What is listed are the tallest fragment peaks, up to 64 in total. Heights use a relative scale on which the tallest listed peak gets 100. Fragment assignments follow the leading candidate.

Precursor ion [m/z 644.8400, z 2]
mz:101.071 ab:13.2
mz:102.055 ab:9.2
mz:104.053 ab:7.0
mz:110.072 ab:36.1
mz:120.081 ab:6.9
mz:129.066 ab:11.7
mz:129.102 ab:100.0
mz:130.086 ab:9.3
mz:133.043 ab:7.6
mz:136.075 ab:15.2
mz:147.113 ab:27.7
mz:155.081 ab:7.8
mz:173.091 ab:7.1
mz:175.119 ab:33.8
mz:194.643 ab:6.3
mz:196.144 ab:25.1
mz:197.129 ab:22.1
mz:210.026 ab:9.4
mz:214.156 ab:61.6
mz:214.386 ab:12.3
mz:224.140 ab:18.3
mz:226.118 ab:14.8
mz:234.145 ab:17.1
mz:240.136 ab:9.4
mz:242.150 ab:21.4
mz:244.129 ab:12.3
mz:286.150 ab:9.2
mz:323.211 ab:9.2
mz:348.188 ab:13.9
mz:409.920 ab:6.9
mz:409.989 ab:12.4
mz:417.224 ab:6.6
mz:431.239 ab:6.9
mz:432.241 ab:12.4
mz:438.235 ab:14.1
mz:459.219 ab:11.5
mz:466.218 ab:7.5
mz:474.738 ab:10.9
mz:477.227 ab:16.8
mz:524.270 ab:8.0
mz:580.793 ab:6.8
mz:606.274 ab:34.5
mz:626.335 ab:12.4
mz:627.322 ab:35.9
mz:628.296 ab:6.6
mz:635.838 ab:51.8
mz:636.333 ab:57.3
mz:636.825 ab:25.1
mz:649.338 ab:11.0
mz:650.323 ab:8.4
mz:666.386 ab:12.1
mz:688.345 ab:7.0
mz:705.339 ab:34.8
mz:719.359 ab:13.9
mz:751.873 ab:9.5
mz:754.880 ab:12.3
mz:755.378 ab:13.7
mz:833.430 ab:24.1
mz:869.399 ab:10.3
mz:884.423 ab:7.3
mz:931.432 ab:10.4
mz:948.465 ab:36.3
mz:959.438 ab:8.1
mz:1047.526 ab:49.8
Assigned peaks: 101.07 -> a1, 102.06 -> immonium E, 129.10 -> y1-H2O, 130.09 -> y1-NH3, 147.11 -> y1, 214.16 -> a2, 224.14 -> b2-H2O, 234.15 -> y2, 242.15 -> b2, 244.13 -> int(DK), 323.21 -> b3-H2O, 348.19 -> y3, 417.22 -> y7²⁺, 438.24 -> b4-H2O, 459.22 -> y4-H2O, 466.22 -> y8-NH3²⁺, 474.74 -> y8²⁺, 477.23 -> y4, 524.27 -> y9²⁺, 606.27 -> y5, 635.84 -> p-H2O²⁺, 636.33 -> p-NH3²⁺, 666.39 -> b6-NH3, 705.34 -> y6, 833.43 -> y7, 931.43 -> y8-NH3, 948.47 -> y8, 1047.53 -> y9
Best hit: QIVDKVEENSK, near certain, 99%
PTMs: none
Molecular formula: C54H93N15O21
Theoretical neutral mass: 1287.6670 Da
Backbone bonds with an ion: 9 of 10
Protein: Uncharacterized protein (DPMN_131205, A0A9D4H6J1)
Measured neutral mass: 1287.665 Da
Stretches of unproven order: Q1-I2

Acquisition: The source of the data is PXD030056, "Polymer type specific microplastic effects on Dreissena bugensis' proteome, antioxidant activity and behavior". Material from Dreissena rostriformis bugensis was analysed. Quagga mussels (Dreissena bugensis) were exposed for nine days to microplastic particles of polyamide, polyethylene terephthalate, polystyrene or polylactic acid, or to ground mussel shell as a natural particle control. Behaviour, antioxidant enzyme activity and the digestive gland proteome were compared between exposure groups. Conditions of this sample: material: digestive gland. Cleavage enzyme: trypsin. The peptides were measured on Q Exactive HF-X.